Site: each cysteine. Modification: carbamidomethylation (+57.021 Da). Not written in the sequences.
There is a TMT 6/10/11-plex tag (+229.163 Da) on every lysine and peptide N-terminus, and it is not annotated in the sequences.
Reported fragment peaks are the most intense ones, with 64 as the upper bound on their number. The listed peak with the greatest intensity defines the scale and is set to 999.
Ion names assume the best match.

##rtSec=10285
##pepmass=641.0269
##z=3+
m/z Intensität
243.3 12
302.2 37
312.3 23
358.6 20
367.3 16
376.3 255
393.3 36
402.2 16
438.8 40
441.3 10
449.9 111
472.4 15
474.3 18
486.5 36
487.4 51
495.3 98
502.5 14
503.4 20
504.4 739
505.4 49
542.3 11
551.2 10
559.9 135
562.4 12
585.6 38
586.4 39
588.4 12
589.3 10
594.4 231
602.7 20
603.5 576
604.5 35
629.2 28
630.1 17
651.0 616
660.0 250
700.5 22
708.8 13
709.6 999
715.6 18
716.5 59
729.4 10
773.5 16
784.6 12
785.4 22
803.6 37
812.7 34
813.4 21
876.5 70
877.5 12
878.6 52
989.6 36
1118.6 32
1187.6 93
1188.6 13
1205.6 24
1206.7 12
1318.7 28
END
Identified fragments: 709.6 -> b10 2+, 504.4 -> y2, 651.0 -> b9-H2O 2+, 376.3 -> y1, 660.0 -> b9 2+, 594.4 -> b8-H2O 2+ or y8-H2O 2+, 559.9 -> b7 2+, 495.3 -> b6 2+, 1187.6 -> b8-H2O, 876.5 -> b5, 487.4 -> y2-NH3, 505.4 -> y2 isotope, 438.8 -> b5 2+, 586.4 -> y3-NH3, 803.6 -> y5, 302.2 -> y3 2+, 989.6 -> b6, 1118.6 -> b7, 1318.7 -> b9, 1205.6 -> b8, 700.5 -> b10-H2O 2+, 474.3 -> b2, 1206.7 -> b8 isotope, 588.4 -> b3, 877.5 -> b5 isotope
Leading candidate: MLNQCLESLVQK - 99%
Chemical formula: C77[13C]8H147N19[15N]2O24S2; Error: +0.5 ppm; Explained intensity: 74%; Bonds covered: 9 of 11; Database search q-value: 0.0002; Stretches of unproven order: M1-L2, Q4-C5

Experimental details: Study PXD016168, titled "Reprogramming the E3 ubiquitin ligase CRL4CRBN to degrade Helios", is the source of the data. Species: Homo sapiens. Experimental condition: run type: fraction series; strain: Jurkat; material: cells; health: T-cell acute lymphoblastic leukemia cell line; time: 4 hours; tmt channels: vehicle (DMSO) x3, ALV1 1 µM, ALV2 1 µM; fraction: 22. The digest was prepared with trypsin. The mass spectrometer used was Orbitrap Fusion Lumos, with CID as the fragmentation method. Expect fragment mass errors of up to 0.5 m/z.